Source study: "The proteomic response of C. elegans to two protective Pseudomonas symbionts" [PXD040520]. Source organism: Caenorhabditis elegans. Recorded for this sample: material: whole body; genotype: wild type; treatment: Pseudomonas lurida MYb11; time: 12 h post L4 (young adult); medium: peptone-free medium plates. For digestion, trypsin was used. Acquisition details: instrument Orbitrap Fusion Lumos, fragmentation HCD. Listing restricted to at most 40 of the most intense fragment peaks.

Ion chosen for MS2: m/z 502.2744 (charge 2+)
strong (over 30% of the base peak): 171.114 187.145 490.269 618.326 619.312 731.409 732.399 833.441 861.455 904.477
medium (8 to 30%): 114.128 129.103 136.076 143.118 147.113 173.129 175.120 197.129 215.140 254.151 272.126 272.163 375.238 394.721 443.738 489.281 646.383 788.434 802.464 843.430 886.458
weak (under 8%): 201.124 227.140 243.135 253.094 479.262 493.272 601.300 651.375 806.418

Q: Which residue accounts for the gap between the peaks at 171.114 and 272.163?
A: The distance between the peaks is 101.049, which fits the residue mass of threonine (T), 101.048.

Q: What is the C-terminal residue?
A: Arginine, i.e. R.

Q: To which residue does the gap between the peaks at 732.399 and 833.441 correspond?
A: The gap amounts to 101.042; the matching residue is threonine (T) at residue mass 101.048.

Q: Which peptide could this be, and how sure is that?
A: VATLEDLSR
Probability: 0.99

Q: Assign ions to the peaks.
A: 619.312 (y5), 833.441 (y7), 732.399 (y6), 187.145 (int(TL-CO)), 904.477 (y8), 171.114 (b2), 490.269 (y4), 143.118 (a2), 443.738 (y8-H2O++), 375.238 (y3), 173.129 (int(LS-CO)), 175.120 (y1), 272.163 (b3), 215.140 (int(TL)), 254.151 (b3-H2O), 197.129 (int(TL-H2O)), 886.458 (y8-H2O), 493.272 (p-H2O++), 601.300 (y5-H2O), 201.124 (int(LS)), 243.135 (int(LE))

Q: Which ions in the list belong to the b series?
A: b2 and b3.

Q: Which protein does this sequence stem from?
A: NADH dehydrogenase [ubiquinone] 1 alpha subcomplex subunit 2 (ndua-2, Q9XWG2), residues 70 to 78.